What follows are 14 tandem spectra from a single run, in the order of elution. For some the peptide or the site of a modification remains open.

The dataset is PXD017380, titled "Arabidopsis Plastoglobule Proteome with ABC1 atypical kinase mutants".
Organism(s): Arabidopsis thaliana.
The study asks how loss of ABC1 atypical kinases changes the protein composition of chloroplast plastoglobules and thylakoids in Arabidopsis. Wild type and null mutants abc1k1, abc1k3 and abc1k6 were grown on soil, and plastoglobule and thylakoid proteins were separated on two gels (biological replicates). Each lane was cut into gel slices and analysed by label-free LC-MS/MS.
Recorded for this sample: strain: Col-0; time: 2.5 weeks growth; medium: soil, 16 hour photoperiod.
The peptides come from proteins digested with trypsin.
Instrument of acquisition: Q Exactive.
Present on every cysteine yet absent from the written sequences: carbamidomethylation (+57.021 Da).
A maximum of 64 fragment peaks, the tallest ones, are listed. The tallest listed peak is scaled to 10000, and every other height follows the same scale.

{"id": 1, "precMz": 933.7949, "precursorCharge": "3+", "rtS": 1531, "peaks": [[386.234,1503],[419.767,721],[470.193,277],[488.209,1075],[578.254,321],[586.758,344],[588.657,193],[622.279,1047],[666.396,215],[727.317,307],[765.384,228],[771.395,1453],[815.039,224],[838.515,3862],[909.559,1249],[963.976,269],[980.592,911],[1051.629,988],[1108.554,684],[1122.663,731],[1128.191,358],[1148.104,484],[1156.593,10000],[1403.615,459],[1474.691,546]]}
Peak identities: -
Plausible peptides: no peptide assigned

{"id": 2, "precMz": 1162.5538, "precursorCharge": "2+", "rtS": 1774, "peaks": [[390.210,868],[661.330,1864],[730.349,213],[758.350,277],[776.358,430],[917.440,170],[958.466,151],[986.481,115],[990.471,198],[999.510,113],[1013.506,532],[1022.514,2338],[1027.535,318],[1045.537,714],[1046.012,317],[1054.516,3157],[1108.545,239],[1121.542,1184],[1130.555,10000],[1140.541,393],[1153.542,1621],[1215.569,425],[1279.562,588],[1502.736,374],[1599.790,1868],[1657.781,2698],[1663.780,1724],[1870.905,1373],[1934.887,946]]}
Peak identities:
390.21  y4
661.33  y7
776.36  y8
1045.54  y10
990.47  y19^2+
1054.52  y20^2+
1279.56  b12
1663.78  b15
1934.89  b18
758.35  y8-H2O
1027.54  y10-H2O
958.47  y19-CH4SO^2+
1022.51  y20-CH4SO^2+
1046.01  y20-NH3^2+
1215.57  b12-CH4SO
1599.79  b15-CH4SO
1870.91  b18-CH4SO
1130.56  precursor-CH4SO^2+
1153.54  precursor-H2O^2+
Plausible peptides: {"TDKPFGINGSM[Oxidation]DLRDGVDASGR": 0.90}

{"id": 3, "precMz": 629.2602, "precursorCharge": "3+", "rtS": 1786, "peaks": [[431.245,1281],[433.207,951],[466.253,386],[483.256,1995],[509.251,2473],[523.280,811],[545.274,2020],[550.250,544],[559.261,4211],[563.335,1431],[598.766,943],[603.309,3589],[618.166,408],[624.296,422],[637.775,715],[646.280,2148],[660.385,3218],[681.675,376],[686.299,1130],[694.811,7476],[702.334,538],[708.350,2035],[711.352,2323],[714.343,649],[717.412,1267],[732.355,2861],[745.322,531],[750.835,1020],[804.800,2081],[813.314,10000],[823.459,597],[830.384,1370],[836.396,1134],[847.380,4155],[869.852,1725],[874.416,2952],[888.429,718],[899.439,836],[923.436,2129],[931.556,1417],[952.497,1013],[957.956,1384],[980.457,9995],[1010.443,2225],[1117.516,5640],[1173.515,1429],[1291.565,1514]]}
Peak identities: -
Plausible peptides: none found

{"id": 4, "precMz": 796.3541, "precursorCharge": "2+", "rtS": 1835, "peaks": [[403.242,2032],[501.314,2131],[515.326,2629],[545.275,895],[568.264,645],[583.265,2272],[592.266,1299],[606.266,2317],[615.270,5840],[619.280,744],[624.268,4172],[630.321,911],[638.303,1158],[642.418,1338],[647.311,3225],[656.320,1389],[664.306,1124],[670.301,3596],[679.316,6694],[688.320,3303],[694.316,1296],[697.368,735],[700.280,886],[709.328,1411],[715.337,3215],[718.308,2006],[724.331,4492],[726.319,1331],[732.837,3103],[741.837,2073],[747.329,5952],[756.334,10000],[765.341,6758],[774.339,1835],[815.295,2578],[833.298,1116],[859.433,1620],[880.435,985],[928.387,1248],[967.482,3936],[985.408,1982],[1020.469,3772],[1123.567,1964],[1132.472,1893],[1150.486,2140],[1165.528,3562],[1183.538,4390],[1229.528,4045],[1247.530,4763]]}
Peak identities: -
Plausible peptides: no reliable match

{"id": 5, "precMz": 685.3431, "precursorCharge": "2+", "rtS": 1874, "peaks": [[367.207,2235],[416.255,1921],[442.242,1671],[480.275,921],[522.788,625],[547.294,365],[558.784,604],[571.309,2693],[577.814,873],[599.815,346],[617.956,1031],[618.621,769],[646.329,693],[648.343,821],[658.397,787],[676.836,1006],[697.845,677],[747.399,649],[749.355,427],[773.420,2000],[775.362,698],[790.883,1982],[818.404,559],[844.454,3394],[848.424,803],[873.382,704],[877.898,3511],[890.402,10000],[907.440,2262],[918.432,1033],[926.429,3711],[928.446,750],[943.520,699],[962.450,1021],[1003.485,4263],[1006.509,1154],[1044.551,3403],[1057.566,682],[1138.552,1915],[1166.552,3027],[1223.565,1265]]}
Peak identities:
480.28  y4
928.45  y8
442.24  b4
646.33  b6
775.36  b7
890.40  b8
1003.49  b9
1166.55  b10
1223.57  b11
873.38  b8-NH3
1138.55  a10
676.84  precursor-NH3^2+
Plausible peptides: {"RVADGFEDIYGK": 0.95}

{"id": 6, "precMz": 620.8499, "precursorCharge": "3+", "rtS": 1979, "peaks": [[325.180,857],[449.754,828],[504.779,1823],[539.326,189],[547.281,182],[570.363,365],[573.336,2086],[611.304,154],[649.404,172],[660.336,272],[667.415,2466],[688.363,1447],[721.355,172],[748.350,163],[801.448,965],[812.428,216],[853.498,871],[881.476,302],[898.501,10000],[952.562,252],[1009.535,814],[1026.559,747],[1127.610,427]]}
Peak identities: -
Plausible peptides: unassigned

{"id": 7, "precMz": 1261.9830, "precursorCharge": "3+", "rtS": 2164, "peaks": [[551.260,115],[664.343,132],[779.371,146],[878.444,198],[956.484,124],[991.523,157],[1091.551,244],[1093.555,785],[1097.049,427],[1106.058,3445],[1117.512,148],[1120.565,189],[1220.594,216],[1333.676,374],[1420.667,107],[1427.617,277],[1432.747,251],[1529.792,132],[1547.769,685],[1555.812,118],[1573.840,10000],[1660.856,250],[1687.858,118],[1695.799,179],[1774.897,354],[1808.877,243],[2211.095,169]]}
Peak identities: -
Plausible peptides: no reliable match

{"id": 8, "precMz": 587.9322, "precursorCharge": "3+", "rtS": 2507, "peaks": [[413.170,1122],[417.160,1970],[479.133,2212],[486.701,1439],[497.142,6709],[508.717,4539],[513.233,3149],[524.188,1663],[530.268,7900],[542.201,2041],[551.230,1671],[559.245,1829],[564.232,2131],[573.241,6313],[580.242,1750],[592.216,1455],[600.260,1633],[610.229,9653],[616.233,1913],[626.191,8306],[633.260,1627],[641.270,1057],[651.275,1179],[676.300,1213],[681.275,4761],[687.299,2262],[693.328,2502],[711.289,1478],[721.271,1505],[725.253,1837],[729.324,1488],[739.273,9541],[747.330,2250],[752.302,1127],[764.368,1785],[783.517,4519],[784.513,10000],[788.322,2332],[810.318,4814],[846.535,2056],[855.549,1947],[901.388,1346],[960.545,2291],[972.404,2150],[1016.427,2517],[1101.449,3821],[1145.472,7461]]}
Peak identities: -
Plausible peptides: no confident match

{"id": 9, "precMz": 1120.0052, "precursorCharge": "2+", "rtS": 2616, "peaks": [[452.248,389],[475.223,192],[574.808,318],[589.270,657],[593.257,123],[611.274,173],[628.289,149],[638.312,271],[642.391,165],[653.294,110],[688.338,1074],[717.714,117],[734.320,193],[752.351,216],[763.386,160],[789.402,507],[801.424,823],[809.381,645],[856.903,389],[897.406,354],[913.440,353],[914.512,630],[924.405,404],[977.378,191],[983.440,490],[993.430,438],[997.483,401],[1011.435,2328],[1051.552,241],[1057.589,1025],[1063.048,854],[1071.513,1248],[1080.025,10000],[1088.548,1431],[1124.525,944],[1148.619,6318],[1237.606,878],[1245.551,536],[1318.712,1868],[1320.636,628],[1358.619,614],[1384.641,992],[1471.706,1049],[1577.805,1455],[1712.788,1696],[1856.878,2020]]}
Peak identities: -
Plausible peptides: no peptide assigned
Some peaks fit a peptide that may have been co-isolated: DLGINDEVM[Oxidation]LLSDGNGEFTGK/2 at m/z 1120.53, with y4 452.25, b6 628.29, y6 638.31, y8 809.38, y9 924.41, y10 1011.44, y11 1124.53, y12 1237.61, y13 1384.64

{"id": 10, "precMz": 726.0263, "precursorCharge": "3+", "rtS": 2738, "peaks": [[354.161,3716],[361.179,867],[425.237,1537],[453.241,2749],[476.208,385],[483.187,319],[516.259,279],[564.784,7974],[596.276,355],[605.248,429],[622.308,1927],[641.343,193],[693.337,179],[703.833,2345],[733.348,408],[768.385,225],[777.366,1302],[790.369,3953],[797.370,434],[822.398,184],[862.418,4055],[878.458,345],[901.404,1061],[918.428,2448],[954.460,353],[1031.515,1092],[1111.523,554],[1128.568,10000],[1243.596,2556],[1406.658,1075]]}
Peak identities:
361.18  y3
476.21  y4
605.25  y5
733.35  y6
790.37  y7
918.43  y8
1031.52  y9
516.26  y9^2+
1128.57  y10
564.78  y10^2+
1243.60  y11
622.31  y11^2+
1406.66  y12
703.83  y12^2+
777.37  y13^2+
862.42  y15^2+
354.16  b3
453.24  b4
901.40  y8-NH3
1111.52  y10-NH3
797.37  y14-NH3^2+
425.24  a4
483.19  GFYD internal
Plausible peptides: {"[Gln->pyro-Glu]-QIEVLGFYDPLQGKEDADR": 0.99}

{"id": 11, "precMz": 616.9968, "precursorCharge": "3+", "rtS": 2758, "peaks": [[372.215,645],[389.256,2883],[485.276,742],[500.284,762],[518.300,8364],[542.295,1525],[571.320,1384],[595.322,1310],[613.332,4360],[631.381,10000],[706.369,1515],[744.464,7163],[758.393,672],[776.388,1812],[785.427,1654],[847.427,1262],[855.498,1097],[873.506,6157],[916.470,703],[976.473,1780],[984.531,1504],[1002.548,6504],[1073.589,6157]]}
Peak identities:
389.26  y3
518.30  y4
631.38  y5
744.46  y6
873.51  y7
1002.55  y8
1073.59  y9
542.30  b5
613.33  b6
776.39  b7
847.43  b8
976.47  b9
500.28  y4-H2O
855.50  y7-H2O
984.53  y8-H2O
595.32  b6-H2O
758.39  b7-H2O
Plausible peptides: {"TQLAQAYAEELIETLR": 0.99}

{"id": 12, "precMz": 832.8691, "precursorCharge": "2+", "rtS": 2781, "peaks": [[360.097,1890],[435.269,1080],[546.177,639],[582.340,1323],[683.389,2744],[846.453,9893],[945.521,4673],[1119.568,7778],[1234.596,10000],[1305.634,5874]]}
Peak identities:
1119.57  y10
1234.60  y11
1305.63  y12
546.18  b5
Plausible peptides: {"[Acetyl]-MADADPSSGEQIVM[Oxidation]R": 0.50, "[Acetyl]-M[Oxidation]ADADPSSGEQIVMR": 0.10}
The site of the modification is ambiguous.

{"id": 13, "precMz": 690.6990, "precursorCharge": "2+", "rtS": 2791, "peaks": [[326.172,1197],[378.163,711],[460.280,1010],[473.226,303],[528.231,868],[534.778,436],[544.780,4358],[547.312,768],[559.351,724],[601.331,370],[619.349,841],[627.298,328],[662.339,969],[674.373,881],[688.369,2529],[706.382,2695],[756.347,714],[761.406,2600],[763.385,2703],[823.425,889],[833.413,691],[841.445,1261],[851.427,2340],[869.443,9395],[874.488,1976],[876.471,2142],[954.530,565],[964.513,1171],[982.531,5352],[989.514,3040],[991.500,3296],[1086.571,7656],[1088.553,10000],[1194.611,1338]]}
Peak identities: -
Plausible peptides: not identified
Some peaks fit a peptide that may have been co-isolated: KFETLSYLPDLTDSELAK/3 at m/z 690.70, with y4 460.28, y5 547.31, b5 619.35, y6 662.34, y7 763.39, b7 869.44, y8 876.47, b8 982.53, y9 991.50, y10 1088.55, b10 1194.61

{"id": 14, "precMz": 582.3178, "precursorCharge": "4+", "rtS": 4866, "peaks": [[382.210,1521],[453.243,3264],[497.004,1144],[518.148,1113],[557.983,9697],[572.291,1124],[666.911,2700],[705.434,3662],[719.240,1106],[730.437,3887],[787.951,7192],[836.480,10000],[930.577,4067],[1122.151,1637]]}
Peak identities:
705.43  y7
930.58  y9
730.44  y15^2+
787.95  y16^2+
836.48  y17^2+
557.98  y17^3+
382.21  PAAAA internal
Plausible peptides: {"DSPAAAAAPDGATATKPKPPPIGPK": 0.60}